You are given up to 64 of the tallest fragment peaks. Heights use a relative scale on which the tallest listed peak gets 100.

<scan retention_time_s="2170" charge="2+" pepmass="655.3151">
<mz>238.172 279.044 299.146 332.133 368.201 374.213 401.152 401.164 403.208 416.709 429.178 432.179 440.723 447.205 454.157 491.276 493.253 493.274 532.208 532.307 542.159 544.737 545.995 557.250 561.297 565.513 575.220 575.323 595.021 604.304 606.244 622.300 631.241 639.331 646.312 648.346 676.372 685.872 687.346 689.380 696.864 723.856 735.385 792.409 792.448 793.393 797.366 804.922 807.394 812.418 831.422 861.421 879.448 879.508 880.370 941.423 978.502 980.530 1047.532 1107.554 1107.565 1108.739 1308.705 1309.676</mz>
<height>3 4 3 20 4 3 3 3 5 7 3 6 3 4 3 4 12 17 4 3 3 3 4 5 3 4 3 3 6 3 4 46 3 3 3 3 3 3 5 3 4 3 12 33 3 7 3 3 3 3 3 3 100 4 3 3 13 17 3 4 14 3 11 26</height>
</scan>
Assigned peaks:
| m/z | ion |
|---|---|
| 493.25 | y4 |
| 622.30 | y5 +E |
| 735.39 | y6 +I |
| 368.20 | y6++ |
| 792.41 | y7 +G |
| 879.45 | y8 +S |
| 978.50 | y9 +V |
| 1107.55 | y10 +E |
| 332.13 | b3 +AME |
| 861.42 | y8-H2O |
| 557.25 | b6-H2O |
| 646.31 | precursor-H2O++ |
Suggested sequence: AMEVSGIEGNFR
Reliability: 99%
PTMs: none
Elemental formula: C55H88N16O19S
Error: +1.8 ppm
Share of listed intensity explained: 50%
Precursor neutral mass: 1308.616 Da

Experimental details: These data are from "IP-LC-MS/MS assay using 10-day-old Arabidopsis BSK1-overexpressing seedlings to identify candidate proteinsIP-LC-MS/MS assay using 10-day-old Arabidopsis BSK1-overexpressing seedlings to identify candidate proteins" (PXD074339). Sample species: Arabidopsis thaliana. Sample details: material: seedlings; time: 10 days; extract: anti-GFP immunoprecipitation. Protease used: trypsin. Mass spectrometer: timsTOF Pro. Fragmentation method: CID.